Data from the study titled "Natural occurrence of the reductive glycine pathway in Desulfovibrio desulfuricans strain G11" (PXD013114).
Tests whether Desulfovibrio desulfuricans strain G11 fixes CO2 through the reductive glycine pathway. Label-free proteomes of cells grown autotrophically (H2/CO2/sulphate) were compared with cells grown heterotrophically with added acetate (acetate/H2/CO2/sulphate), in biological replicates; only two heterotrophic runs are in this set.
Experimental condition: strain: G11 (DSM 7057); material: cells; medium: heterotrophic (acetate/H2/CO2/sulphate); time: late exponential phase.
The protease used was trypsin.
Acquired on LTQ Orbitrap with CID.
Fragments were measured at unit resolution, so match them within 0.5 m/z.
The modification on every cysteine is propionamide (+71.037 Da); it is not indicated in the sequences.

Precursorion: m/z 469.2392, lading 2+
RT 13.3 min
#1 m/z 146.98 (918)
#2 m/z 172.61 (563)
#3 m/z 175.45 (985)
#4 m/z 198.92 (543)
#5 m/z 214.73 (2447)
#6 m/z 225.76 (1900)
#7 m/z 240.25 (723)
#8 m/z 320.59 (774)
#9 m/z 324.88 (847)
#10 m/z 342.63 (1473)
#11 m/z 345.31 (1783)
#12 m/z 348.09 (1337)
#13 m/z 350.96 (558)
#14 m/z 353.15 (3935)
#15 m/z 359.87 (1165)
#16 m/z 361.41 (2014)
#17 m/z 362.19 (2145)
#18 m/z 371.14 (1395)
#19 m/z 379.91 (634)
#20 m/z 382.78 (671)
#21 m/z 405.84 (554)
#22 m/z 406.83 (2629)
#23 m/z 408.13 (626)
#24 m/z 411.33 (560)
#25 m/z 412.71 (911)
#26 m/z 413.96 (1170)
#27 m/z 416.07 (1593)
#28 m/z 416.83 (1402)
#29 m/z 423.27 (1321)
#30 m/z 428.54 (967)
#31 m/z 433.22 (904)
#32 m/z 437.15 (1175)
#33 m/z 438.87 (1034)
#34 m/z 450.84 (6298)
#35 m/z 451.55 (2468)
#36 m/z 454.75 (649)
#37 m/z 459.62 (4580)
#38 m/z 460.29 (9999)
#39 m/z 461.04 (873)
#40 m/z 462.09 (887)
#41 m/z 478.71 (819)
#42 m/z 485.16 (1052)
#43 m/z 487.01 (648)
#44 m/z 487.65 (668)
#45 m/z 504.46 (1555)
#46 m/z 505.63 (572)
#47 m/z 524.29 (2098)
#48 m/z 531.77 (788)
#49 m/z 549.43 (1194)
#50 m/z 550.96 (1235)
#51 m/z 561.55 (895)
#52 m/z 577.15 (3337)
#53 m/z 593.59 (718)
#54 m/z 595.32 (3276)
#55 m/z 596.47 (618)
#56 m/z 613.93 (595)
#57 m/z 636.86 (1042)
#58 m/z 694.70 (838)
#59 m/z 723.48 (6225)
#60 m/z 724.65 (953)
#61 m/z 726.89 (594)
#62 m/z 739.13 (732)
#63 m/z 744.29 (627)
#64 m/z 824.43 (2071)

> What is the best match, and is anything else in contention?
ITQAYADR (very high)

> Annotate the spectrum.
361.41 y3, 362.19 y6^2, 412.71 y7^2, 460.29 parent-H2O^2, 524.29 y4, 577.15 b5, 595.32 y5, 596.47 y5 M+1, 723.48 y6, 724.65 y6 M+1, 824.43 y7

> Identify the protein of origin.
ATP synthase gamma chain (atpG, A0ABQ0ECP6), residues 134 to 141.

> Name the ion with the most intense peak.
m/z 460.29 is identified as parent-H2O^2, representing the whole peptide after loss of water.